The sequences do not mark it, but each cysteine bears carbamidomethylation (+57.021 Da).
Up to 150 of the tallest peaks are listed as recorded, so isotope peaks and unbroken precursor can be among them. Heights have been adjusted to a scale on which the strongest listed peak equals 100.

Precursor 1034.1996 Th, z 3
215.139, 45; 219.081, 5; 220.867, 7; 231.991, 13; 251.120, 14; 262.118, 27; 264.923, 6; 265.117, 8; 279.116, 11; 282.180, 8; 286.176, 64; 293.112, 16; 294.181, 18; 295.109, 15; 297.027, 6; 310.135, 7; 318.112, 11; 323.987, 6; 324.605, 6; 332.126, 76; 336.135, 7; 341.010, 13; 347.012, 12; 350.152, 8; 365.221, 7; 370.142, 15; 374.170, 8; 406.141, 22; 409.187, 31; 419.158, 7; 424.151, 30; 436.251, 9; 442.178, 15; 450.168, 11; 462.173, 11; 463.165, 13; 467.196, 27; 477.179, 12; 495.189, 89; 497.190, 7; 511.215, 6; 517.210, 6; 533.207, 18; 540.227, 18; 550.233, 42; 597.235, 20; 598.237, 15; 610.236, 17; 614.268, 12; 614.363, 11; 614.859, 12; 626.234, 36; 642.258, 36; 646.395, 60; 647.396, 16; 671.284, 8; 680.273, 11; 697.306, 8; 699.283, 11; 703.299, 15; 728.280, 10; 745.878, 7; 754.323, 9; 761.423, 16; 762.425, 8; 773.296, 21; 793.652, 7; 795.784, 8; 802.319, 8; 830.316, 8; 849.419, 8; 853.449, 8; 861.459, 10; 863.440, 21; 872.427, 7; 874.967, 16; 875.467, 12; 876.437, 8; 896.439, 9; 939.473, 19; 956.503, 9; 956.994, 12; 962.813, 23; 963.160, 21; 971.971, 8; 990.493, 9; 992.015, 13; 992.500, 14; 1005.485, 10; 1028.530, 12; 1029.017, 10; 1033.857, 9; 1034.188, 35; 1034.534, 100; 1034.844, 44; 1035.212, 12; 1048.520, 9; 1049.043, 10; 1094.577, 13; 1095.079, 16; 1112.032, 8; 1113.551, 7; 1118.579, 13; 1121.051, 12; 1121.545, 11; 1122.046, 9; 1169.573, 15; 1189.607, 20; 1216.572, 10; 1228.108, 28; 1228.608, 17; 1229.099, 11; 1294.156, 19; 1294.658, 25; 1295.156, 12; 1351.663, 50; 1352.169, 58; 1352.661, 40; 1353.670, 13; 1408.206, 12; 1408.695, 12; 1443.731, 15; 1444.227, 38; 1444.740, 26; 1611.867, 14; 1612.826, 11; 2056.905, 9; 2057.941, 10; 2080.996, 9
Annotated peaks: 215.139 [b2+]; 282.180 [PLA internal]; 286.176 [b3+]; 294.181 [y2+]; 365.221 [y3+]; 436.251 [y4+]; 646.395 [y6+]; 647.396 [y6+ iso1]; 761.423 [y7+]; 762.425 [y7+ iso1]; 874.967 [b16++]; 875.467 [b16++ iso1]; 876.437 [y8+]; 896.439 [b9-H2O+]; 956.503 [b17++]; 992.015 [b18++]; 1005.485 [y9+]; 1028.530 [precursor-NH3+++]; 1118.579 [y10+]; 1189.607 [y11+]; 1228.108 [b22++]; 1228.608 [b22++ iso1]; 1229.099 [b22++ iso2]; 1294.156 [y23++]; 1294.658 [y23++ iso1]; 1295.156 [y23++ iso2]; 1351.663 [y24++]; 1352.169 [y24++ iso1]; 1352.661 [y24++ iso2]; 1408.206 [y25++]; 1408.695 [y25++ iso1]; 1443.731 [y26++]; 1444.227 [y26++ iso1]; 1444.740 [y26++ iso2]; 1611.867 [b15+]
Interpretation: TIALN(deam)GVEDVRTVLEHYALEDDPLAAFK
ID confidence: good, 95%
Modified residues: deamidation on N5; Chemical formula: C139H218N34O46; Mass error: +0.2 ppm; Neutral mass: 3099.577 Da

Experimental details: Species in the dataset: Homo sapiens and Mus musculus. Digestion of the proteins employed trypsin. Measurements were performed with Q Exactive as the instrument.